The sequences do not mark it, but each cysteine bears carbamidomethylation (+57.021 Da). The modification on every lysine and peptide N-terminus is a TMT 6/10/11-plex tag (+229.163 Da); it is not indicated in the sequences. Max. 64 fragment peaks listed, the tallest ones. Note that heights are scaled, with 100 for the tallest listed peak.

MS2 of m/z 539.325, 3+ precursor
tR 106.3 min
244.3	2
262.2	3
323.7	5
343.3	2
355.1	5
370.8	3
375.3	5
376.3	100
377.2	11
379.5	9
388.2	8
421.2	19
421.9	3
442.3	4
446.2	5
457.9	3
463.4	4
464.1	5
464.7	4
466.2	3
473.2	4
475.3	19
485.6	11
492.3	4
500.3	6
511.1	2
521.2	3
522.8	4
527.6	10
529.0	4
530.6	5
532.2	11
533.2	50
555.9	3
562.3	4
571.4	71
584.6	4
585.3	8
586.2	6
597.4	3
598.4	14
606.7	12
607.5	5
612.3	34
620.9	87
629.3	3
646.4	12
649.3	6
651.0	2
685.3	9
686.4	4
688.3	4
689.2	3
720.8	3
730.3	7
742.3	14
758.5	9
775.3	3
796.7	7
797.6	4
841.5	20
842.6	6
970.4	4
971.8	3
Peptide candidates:
  IVGWGVENGVK: 99%
Chemical formula: C69[13C]8H124N16[15N]2O19; Backbone bonds with an ion: 8 of 10; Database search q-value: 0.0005; Protein: Cathepsin B (PAPYR_952, A0ABQ8UT81); Location: 256-266; Species: Paratrimastix pyriformis; Stretches of unproven order: I1-V2, G3-W4
Assignments:
* 376.3 = y1 +K
* 475.3 = y2 +V
* 532.2 = y3 +G
* 646.4 = y4 +N
* 388.2 = y5++ +E
* 466.2 = y7++ +GV
* 442.3 = b2 +IV
* 685.3 = b4 +GW
* 742.3 = b5 +G
* 841.5 = b6 +V
* 421.2 = b6++
* 485.6 = b7++ +E
* 571.4 = b9++ +NG
* 620.9 = b10++ +V
* 612.3 = b10-H2O++
* 533.2 = parent-H2O+++
* 377.2 = y1 iso1
* 686.4 = b4 iso1
* 842.6 = b6 iso1

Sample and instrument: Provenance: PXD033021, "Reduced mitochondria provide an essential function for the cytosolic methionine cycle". In terms of species, the sample is from Paratrimastix pyriformis. The sample: material: cells; tmt channels: differential centrifugation subcellular fractions (LOPIT). The proteins underwent trypsin digestion. Acquisition: CID on Orbitrap Fusion. Low-resolution MS/MS; allow 0.5 m/z on fragment masses.